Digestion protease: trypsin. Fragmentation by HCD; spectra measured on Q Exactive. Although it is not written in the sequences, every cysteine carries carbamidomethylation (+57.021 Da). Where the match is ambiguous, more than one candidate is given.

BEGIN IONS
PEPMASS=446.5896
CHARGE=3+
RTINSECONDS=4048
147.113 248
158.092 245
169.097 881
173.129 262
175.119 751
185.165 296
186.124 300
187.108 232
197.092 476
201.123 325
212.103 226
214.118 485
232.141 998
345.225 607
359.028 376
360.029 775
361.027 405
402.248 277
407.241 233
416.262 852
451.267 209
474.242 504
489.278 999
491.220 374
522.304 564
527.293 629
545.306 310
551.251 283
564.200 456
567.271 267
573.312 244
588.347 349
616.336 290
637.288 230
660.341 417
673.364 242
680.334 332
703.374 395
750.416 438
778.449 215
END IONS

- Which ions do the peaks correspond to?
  [(175.119, "y1"), (402.248, "y3"), (489.278, "y4"), (588.347, "y5"), (703.374, "y6"), (451.267, "b5"), (522.304, "b6"), (750.416, "b8"), (158.092, "y1-NH3")]

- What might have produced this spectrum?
  KPAPGALDVSLNR
ID confidence: secure, 99%
Other possibilities: n/a

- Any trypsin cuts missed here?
  None.

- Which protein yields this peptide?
  COP9 signalosome complex subunit 8 (Cops8, Q6P4Z9), residues 166 to 178 (not unique: other genes encoding it, 1).